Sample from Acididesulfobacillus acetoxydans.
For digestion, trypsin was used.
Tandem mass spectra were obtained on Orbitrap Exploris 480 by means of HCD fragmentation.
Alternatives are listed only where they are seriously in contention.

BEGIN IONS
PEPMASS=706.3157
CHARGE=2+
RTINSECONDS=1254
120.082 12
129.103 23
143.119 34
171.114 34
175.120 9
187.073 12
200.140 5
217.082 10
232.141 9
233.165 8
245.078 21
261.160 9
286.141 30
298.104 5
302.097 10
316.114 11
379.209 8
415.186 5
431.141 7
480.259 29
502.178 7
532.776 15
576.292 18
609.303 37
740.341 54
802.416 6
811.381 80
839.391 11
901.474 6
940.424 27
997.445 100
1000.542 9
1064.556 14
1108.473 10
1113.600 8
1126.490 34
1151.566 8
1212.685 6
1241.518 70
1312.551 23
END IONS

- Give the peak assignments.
  y(1)+ at 175.120 | y(2)+ at 232.141 | y(3)+ at 379.209 | y(4)+ at 480.259 | y(5)+ at 609.303 | y(6)+ at 740.341 | y(7)+ at 811.381 | y(8)+ at 940.424 | y(9)+ at 997.445 | y(10)+ at 1126.490 | y(11)+ at 1241.518 | y(12)+ at 1312.551 | b(2)+ at 171.114 | b(3)+ at 286.141 | b(4)+ at 415.186 | y(10)-H2O+ at 1108.473 | a(2)+ at 143.119 | int(AD) at 187.073 | int(DE-CO) at 217.082 | int(DE) at 245.078 | int(ADE-H2O) at 298.104 | int(DEG) at 302.097 | int(ADE) at 316.114 | int(DEGE) at 431.141 | F immonium at 120.082

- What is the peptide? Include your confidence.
  VADEGEAMETFGR (confidence 99%)